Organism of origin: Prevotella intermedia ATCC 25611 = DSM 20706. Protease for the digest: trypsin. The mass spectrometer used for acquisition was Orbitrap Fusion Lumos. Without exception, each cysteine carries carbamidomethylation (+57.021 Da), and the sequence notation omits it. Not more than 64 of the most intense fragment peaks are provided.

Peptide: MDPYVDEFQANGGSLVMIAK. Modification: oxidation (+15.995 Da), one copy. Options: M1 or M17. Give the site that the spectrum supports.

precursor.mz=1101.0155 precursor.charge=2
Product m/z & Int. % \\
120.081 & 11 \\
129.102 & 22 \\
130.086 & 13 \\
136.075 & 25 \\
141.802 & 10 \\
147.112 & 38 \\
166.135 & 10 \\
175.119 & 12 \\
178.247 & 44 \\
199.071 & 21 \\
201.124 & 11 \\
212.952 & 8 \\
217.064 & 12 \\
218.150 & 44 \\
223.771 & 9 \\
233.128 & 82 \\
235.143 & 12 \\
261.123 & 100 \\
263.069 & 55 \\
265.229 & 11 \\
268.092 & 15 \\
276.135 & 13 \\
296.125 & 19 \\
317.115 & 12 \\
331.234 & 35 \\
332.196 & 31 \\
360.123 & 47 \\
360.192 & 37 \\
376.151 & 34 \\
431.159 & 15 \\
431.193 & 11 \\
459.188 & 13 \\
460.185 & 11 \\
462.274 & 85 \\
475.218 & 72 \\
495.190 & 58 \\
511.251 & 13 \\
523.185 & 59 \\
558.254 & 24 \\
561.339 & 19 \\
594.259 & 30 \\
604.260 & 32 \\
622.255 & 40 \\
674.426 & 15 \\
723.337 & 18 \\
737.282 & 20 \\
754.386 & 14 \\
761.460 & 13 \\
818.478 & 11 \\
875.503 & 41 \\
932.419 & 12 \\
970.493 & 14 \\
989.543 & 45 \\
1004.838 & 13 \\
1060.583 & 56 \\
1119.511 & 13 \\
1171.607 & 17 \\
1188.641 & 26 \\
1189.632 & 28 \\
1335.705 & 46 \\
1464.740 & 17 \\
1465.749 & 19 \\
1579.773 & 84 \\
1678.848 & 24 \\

The peptide is M(ox)DPYVDEFQANGGSLVMIAK, with the modification on M1. The ion evidence from y4 at 462.274, b4 at 523.185 and y15 at 1579.773 matches a modified M1 and not a modification on M17.

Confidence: secure, 99%
Ion assignments:
147.112	y1 +K
218.150	y2 +A
331.234	y3 +I
462.274	y4 +M
561.339	y5 +V
674.426	y6 +L
761.460	y7 +S
818.478	y8 +G
875.503	y9 +G
989.543	y10 +N
1060.583	y11 +A
1188.641	y12 +Q
1335.705	y13 +F
1464.740	y14 +E
1579.773	y15 +D
1678.848	y16 +V
263.069	b2 +M(ox)D
360.123	b3 +P
523.185	b4 +Y
622.255	b5 +V
737.282	b6 +D
129.102	y1-H2O
130.086	y1-NH3
201.124	y2-NH3
1171.607	y12-NH3
199.071	b2-CH4SO
296.125	b3-CH4SO
459.188	b4-CH4SO
558.254	b5-CH4SO
495.190	a4
594.259	a5
233.128	int(PY-CO)
261.123	int(PY)
276.135	int(FQ)
360.192	int(PYV)
376.151	int(DPY)
475.218	int(DPYV)
604.260	int(PYVDE)
120.081	Imm-F
136.075	Imm-Y
1465.749	y14+i